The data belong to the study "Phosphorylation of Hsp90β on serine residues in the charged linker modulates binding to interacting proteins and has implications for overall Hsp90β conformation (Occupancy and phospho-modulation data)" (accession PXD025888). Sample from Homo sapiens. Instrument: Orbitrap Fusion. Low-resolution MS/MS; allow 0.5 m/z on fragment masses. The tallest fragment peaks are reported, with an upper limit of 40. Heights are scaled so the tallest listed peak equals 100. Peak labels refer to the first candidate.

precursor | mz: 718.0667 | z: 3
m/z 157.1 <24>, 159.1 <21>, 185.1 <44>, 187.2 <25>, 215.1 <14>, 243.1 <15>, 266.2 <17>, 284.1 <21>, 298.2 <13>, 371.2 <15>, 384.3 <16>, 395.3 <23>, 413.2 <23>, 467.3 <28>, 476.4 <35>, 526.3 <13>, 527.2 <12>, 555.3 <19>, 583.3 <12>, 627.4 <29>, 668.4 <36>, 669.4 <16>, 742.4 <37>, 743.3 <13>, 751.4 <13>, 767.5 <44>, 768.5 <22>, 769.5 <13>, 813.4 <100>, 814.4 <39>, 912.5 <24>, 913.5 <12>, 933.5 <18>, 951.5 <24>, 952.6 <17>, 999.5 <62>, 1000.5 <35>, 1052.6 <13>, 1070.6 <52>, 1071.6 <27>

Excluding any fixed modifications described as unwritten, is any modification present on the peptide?
Yes. To be listed: a heavy SILAC label on K20.

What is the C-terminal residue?
K, lysine.

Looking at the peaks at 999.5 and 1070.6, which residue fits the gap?
Gap 71.1: alanine (A), residue mass 71.0.

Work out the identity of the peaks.
284.1,y2+ +EK[+8.0142]
413.2,y3+ +E
526.3,y4+ +I
627.4,y5+ +T
742.4,y6+ +D
813.4,y7+ +A
912.5,y8+ +V
999.5,y9+ +S
1070.6,y10+ +A
185.1,b2+ +LA
298.2,b3+ +L
555.3,b5+ +EQ
668.4,b6+ +L
767.5,b7+ +V
384.3,b7++
266.2,y2-H2O+
395.3,y3-H2O+
1052.6,y10-H2O+
583.3,y11-H2O++
951.5,b9-H2O+
669.4,b6+ isotope
743.3,y6+ isotope
768.5,b7+ isotope
814.4,y7+ isotope
913.5,y8+ isotope
1000.5,y9+ isotope
1071.6,y10+ isotope

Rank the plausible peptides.
LALEQLVTTIASVADTIEEK[+8.0142] (prob. 99%)

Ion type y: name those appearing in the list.
y2, y3, y4, y5, y6, y7, y8, y9 and y10.